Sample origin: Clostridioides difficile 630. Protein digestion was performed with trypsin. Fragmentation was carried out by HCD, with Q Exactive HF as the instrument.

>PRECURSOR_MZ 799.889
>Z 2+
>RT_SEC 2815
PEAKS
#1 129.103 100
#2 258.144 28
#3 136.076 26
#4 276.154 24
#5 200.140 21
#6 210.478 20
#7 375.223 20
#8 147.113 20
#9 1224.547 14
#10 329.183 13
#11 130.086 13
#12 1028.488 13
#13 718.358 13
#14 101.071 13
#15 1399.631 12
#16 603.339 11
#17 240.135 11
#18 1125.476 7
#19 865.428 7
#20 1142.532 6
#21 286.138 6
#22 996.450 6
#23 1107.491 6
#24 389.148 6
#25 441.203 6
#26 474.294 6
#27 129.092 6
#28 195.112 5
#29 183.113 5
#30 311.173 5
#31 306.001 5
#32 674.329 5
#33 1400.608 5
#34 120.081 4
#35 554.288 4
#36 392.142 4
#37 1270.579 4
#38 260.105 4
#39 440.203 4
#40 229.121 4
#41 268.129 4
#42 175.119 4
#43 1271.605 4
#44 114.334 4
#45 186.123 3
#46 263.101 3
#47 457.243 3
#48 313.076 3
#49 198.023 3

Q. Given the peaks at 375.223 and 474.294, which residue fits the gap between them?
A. Gap: 99.071 | Match: valine (V) | Residue mass: 99.068

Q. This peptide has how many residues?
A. Length: 13 residues.

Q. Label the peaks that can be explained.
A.
129.103,y1-H2O
258.144,y2-H2O
136.076,immonium Y
276.154,y2
200.140,b2
375.223,y3
147.113,y1
1224.547,b10
329.183,b3
130.086,y1-NH3
1028.488,y8
718.358,y6
101.071,immonium Q
1399.631,y11
603.339,y5
1125.476,b9
865.428,y7
1142.532,y9
996.450,b8
1107.491,b9-H2O
441.203,b7++
474.294,y4
183.113,b2-NH3
311.173,b3-H2O
120.081,immonium F
392.142,int. FDE
1270.579,y10
263.101,int. FD
457.243,b4

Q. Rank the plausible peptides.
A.
* AKEQNYFDEVVEK (secure)